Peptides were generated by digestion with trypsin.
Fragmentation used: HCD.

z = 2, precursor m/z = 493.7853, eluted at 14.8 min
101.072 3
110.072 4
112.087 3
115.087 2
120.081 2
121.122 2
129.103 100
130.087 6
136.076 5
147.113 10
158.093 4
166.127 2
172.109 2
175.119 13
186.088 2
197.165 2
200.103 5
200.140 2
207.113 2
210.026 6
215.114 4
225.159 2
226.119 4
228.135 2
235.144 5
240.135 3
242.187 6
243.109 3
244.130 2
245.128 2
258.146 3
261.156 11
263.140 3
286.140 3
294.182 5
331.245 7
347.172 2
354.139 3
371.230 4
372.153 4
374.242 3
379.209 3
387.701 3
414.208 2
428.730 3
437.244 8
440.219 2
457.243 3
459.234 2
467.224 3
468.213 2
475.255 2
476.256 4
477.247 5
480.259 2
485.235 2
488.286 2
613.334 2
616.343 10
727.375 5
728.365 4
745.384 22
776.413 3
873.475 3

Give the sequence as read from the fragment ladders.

The precursor at m/z 493.7853, charge 2+, has a neutral mass of 985.556 Da.

y ions, from the C-terminus, starting at water plus a proton (19.018):
y1 147.113: +128.095 = K
y2 261.156: +114.043 = N
y3 374.242: +113.086 = L/I
y4 488.286: +114.044 = N
y? 616.343: +128.057 = a mass that would fit Q, or A + G
y? 745.384: +129.041 = E
y? 873.475: +128.091 = K
Step from the final y ion to the whole peptide (MH+): 113.09 = L/I

b fragments, read from the N-terminus, starting with one proton (1.007):
b2 242.187: +241.180 = a mass that would fit K + L/I
b3 371.230: +129.043 = E
b? 613.334: +242.104 = a mass that would fit N + Q
The last b ion falls 355.22 short of MH+ minus water, which corresponds to a stretch that the mass alone does not identify

Result: LKE<gap 128.057>NLNK, incomplete where a mass is shown. I and L are not distinguished.

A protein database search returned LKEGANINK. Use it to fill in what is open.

128.057 Da is GA, whose residues add up to 128.059.
Its calculated mass is 985.556 Da, and the precursor gives 985.556.

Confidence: high
What each peak is: y1-H2O at 129.10, y1-NH3 at 130.09, y1 at 147.11, b2-NH3 at 225.16, b2 at 242.19, GAN internal at 243.11, y2-NH3 at 244.13, y2 at 261.16, b3 at 371.23, EGAN internal at 372.15, y3 at 374.24, y8-NH3 2+ at 428.73, y8 2+ at 437.24, y4 at 488.29, b6 at 613.33, y6 at 616.34, y7-H2O at 727.38, y7-NH3 at 728.37, y7 at 745.38, y8 at 873.48